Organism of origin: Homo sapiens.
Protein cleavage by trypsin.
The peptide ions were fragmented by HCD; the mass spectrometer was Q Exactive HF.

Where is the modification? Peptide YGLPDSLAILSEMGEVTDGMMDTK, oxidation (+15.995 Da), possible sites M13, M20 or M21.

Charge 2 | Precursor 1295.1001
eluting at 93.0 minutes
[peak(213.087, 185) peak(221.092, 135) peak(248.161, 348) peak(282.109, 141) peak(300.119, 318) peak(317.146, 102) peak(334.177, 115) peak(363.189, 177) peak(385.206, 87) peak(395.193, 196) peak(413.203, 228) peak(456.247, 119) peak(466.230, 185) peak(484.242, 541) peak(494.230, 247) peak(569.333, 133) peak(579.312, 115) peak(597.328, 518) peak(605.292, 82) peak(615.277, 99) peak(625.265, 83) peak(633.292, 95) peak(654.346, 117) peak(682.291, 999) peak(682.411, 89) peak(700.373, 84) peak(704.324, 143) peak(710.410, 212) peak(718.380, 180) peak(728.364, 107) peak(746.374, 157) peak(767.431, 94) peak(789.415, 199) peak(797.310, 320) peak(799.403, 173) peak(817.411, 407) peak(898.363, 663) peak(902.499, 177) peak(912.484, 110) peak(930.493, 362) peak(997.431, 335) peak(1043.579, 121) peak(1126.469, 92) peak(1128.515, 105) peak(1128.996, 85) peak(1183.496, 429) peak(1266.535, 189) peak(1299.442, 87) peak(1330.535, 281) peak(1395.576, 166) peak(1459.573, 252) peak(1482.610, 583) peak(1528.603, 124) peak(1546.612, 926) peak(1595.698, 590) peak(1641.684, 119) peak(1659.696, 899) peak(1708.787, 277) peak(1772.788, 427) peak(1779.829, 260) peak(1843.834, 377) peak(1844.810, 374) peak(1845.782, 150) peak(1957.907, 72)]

The peptide is YGLPDSLAILSEM(ox)GEVTDGMMDTK, with the modification on M13. Looking at y6 at 682.291, y8 at 898.363 and y11 at 1183.496, the match is with M13, not with M20. A modification at M13 accounts for y6 at 682.291, y8 at 898.363 and y11 at 1183.496, whereas one at M21 does not.

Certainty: almost certain
Peak annotations: 682.291: y6 | 1546.612: y14 | 1659.696: y15 | 898.363: y8 | 1595.698: y15-CH4SO | 1482.610: y14-CH4SO | 484.242: internal PDSLA | 597.328: internal PDSLAI | 1183.496: y11 | 1772.788: y16 | 817.411: b8 | 1843.834: y17 | 930.493: b9 | 248.161: y2 | 997.431: y9 | 797.310: y7 | 300.119: internal PDS | 1330.535: y12 | 1708.787: y16-CH4SO | 1459.573: y13 | 494.230: y4 | 413.203: internal LPDS | 789.415: a8 | 1266.535: y12-CH4SO | 213.087: internal PD | 718.380: a7 | 902.499: a9 | 363.189: y3 | 799.403: b8-H2O | 1395.576: y13-CH4SO | 746.374: b7 | 282.109: internal PDS-H2O | 221.092: b2 | 1528.603: y14-H2O | 1043.579: b10 | 1641.684: y15-H2O | 334.177: b3 | 912.484: b9-H2O | 728.364: b7-H2O | 1128.515: y21++ | 615.277: b6-H2O | 633.292: b6 | 1126.469: y10 | 625.265: y5 | 605.292: a6